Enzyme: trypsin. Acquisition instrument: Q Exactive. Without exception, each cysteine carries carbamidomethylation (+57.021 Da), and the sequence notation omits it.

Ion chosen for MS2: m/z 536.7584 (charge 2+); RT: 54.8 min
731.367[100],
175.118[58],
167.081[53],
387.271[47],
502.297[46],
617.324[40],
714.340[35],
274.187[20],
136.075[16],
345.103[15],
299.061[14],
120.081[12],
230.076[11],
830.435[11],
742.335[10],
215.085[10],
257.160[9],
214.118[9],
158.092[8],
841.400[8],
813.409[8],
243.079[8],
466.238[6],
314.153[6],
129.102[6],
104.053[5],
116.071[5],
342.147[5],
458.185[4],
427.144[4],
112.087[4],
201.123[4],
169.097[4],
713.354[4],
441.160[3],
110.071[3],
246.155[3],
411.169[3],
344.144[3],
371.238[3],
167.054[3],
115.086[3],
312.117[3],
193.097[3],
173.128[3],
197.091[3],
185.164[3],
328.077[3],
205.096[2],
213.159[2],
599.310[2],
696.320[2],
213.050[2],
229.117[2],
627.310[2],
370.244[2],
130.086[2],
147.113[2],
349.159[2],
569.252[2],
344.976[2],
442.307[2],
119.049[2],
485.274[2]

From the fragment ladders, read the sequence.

The precursor's neutral mass is 1071.502 Da, given m/z 536.7584 and charge 2+.

The y series goes from the C-terminus, and its starting value is water plus a proton (19.018):
y1 175.118: +156.100 = R
y2 274.187: +99.069 = V
y3 387.271: +113.084 = L/I
y4 502.297: +115.026 = D
y5 617.324: +115.027 = D
y6 731.367: +114.043 = N
y7 830.435: +99.068 = V
Last y ion to whole peptide (MH+): 242.07 = a stretch of undetermined residues

b ladder as read from the N-terminus, with a proton (1.007) as the base:
b? 243.079: +242.072 = a stretch of undetermined residues
b? 342.147: +99.068 = V

Together the steps give [gap 242.072]VNDDLVR, with each open stretch written as its mass. Each L may be isoleucine.

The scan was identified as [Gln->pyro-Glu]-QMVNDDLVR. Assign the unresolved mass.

Gap 242.072 -> [Gln->pyro-Glu]-QM (242.073)
Calculated mass 1071.502 Da; observed 1071.502 Da.

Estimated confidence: 0.99
Ions assigned: 175.118 = y1 | 274.187 = y2 | 387.271 = y3 | 502.297 = y4 | 617.324 = y5 | 731.367 = y6 | 830.435 = y7 | 243.079 = b2 | 342.147 = b3 | 158.092 = y1-NH3 | 257.160 = y2-NH3 | 370.244 = y3-NH3 | 485.274 = y4-NH3 | 599.310 = y5-H2O | 713.354 = y6-H2O | 714.340 = y6-NH3 | 813.409 = y7-NH3 | 215.085 = a2 | 314.153 = a3 | 185.164 = internal LV-CO | 201.123 = internal DL-CO | 213.159 = internal LV | 214.118 = internal VN | 229.117 = internal DL | 230.076 = internal ND | 344.144 = internal DDL | 345.103 = internal NDD | 458.185 = internal NDDL | 104.053 = Imm-M | 112.087 = Imm-R-NH3